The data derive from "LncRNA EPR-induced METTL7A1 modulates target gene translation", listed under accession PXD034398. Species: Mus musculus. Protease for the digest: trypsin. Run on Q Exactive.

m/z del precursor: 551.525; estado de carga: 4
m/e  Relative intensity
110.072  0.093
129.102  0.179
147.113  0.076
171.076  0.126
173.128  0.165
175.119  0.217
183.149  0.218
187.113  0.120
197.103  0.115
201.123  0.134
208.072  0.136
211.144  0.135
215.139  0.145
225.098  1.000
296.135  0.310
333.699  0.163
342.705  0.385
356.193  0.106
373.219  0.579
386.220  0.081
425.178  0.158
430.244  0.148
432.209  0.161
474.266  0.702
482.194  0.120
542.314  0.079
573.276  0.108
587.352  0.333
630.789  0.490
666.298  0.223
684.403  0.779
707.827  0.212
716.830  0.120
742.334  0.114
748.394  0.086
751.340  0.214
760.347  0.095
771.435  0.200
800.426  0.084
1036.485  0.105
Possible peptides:
1. SHAEGPQRPGQDATSPLTPTR (high, 99%)
Modified residues: none | Calculated mass: 2202.0778 Da | Backbone bonds with an ion: 13 of 20 | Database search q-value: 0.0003 | Source protein: Crystallin beta-gamma domain containing 1 (Crybg1, A0A0G2JG52) | Organism: Mus musculus
Fragment assignments:
110.072	imm(H)
175.119	y1
183.149	internal PL-CO
187.113	y3++
197.103	a2
211.144	internal PL
215.139	internal LT
225.098	b2
296.135	b3
333.699	y6-H2O++
342.705	y6++
356.193	y3-NH3
373.219	y3
386.220	y7++
425.178	b4
432.209	b8++
474.266	y4
482.194	b5
573.276	b11++
587.352	y5
630.789	b12++
684.403	y6
707.827	b14-H2O++
716.830	b14++
751.340	b15-H2O++
760.347	b15++
771.435	y7